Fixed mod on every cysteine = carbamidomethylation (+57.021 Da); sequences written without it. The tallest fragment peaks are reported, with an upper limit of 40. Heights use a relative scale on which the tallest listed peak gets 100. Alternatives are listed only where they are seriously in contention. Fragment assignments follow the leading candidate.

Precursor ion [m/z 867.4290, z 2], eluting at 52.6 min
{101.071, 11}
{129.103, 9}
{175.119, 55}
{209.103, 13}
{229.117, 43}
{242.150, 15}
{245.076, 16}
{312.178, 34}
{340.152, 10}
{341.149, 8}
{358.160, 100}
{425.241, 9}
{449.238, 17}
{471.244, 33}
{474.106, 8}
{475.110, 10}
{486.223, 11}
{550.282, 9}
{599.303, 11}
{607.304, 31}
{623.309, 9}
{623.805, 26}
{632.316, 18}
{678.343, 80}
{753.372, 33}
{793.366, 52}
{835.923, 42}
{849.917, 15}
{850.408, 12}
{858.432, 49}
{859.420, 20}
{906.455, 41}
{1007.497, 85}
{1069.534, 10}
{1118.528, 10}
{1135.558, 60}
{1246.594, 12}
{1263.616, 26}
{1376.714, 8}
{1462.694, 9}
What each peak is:
358.16,b3
1007.50,y9
678.34,y6
1135.56,y10
175.12,y1
793.37,y7
858.43,parent-H2O^2+
229.12,b2
906.46,y8
312.18,y2
753.37,y13^2+
471.24,b4
607.30,y5
1263.62,y11
623.81,y11-NH3^2+
632.32,y11^2+
449.24,y3
245.08,internal DE
242.15,internal LQ
1246.59,y11-NH3
101.07,imm(Q)
599.30,b5
1118.53,y10-NH3
340.15,b3-H2O
623.31,y11-H2O^2+
550.28,y4
1376.71,y12
Proposed sequence: LDELQQTLDAGTHHR
Probability: 0.99
Formula: C72H116N24O26
Calculated mass: 1732.8493 Da
Precursor mass error: -3.4 ppm
Explained intensity: 84%
Bond coverage: 13 of 14
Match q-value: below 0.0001
Observed mass: 1732.843 Da
Residues the ladder does not order: L1-D2

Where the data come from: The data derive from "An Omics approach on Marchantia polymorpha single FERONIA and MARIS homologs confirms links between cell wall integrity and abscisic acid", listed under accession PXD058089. The sample was sourced from Marchantia polymorpha. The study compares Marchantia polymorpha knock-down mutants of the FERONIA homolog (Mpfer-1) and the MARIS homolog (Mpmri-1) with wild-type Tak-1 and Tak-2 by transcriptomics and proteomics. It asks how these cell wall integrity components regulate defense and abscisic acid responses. Sample conditions: run type: fraction series; material: thallus with rhizoids; pooled conditions: Tak-1, Tak-2, Mpfer-1, Mpmri-1; extract: strong cation exchange fractionation; fraction: SCX fraction 8. Protein cleavage by trypsin. Fragmentation was carried out by HCD, with Q Exactive Plus as the instrument.